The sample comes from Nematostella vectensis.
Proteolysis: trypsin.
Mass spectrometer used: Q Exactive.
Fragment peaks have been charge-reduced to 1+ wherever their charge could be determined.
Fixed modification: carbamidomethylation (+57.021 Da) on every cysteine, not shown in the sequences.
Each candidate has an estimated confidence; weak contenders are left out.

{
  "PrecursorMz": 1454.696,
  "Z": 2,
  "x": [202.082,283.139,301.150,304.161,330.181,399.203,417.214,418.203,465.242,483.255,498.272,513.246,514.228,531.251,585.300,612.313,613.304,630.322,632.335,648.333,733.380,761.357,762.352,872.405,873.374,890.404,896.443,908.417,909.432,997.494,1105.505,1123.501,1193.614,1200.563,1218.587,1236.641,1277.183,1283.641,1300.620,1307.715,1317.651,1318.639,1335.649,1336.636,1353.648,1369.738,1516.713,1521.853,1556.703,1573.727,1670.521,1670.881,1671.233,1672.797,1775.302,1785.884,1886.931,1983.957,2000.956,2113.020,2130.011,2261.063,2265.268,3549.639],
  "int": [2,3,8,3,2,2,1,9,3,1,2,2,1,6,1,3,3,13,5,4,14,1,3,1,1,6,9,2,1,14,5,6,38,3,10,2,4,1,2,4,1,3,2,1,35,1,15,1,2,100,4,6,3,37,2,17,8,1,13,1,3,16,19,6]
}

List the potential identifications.
NSVFTVMENTLVGYCPVTYTTLNER - 99%

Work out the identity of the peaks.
{"304.161": "y2", "418.203": "y3", "632.335": "y5", "733.380": "y6", "896.443": "y7", "997.494": "y8", "1193.614": "y10", "1353.648": "y11", "1516.713": "y12", "1573.727": "y13", "1672.797": "y14", "1785.884": "y15", "1886.931": "y16", "2000.956": "y17", "2130.011": "y18", "2261.063": "y19", "202.082": "b2", "301.150": "b3", "648.333": "b6", "908.417": "b8", "1123.501": "b10", "1335.649": "b12", "1556.703": "y13-NH3", "1983.957": "y17-NH3", "283.139": "b3-H2O", "531.251": "b5-H2O", "630.322": "b6-H2O", "761.357": "b7-H2O", "762.352": "b7-NH3", "890.404": "b8-H2O", "1105.505": "b10-H2O", "1218.587": "b11-H2O", "1317.651": "b12-H2O", "1318.639": "b12-NH3"}

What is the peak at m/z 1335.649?
m/z 1335.649, ion b12, the first 12 residues (NSVFTVMENTLV), charge 1+.

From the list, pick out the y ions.
y2, y3, y5, y6, y7, y8, y10, y11, y12, y13, y14, y15, y16, y17, y18 and y19.

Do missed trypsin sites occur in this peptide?
It has none.

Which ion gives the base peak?
m/z 1573.727 is due to y13, that is, the last 13 residues (GYCPVTYTTLNER), charge 1+.